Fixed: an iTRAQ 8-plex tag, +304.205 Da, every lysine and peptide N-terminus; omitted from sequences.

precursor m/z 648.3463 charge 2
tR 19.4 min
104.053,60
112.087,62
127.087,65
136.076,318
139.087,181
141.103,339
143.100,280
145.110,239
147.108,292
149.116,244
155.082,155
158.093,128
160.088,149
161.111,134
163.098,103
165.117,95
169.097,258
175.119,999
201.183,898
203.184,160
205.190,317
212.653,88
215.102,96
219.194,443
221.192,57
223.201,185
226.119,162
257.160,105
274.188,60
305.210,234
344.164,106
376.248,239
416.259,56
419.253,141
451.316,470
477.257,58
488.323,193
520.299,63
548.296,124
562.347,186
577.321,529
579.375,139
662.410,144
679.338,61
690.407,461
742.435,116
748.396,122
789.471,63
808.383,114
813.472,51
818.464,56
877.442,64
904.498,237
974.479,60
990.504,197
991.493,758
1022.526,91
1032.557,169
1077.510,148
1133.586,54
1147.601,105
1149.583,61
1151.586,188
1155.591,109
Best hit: NEMETLVR
Estimated confidence: 0.99
Mods: only the fixed ones; Monoisotopic mass: 1294.6858 Da; Error: -6.0 ppm; Intensity explained: 21%; Cleavages seen: 6 of 7; Protein match: Dihydropyrimidinase like 5b (A0A3Q1EZZ6); Organism: Acanthochromis polyacanthus; Residues whose order the peaks leave open: T5-L6
Fragment assignments: 175.119: y1 | 305.210: whole tag | 488.323: y4 | 419.253: b1 | 158.093: y1-NH3 | 548.296: b2 | 748.396: y6 | 808.383: b4 | 257.160: y2-NH3 | 1022.526: b6 | 877.442: y7 | 520.299: a2 | 112.087: Imm-R-NH3 | 679.338: b3 | 274.188: y2 | 104.053: Imm-M
Likely interfering peptide: ASGGIVDAGPAYQK, 3+, precursor 648.03. Ions: 451.316: y1 | 577.321: b4 | 579.375: y2 | 690.407: b5 | 742.435: y3 | 789.471: b6 | 813.472: y4 | 904.498: b7 | 1032.557: b9

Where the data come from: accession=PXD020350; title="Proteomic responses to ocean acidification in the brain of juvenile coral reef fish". Taxonomy: Acanthochromis polyacanthus. The sample: material: whole brain; time: juvenile, 5 weeks old; extract: protein, tryptic peptides, SCX fractionated; mixed channels: control and elevated CO2 (short-term, long-term, inter-generational) for sensitive and tolerant parental phenotypes. Proteins were proteolysed with trypsin. Analysis was carried out on Q Exactive HF.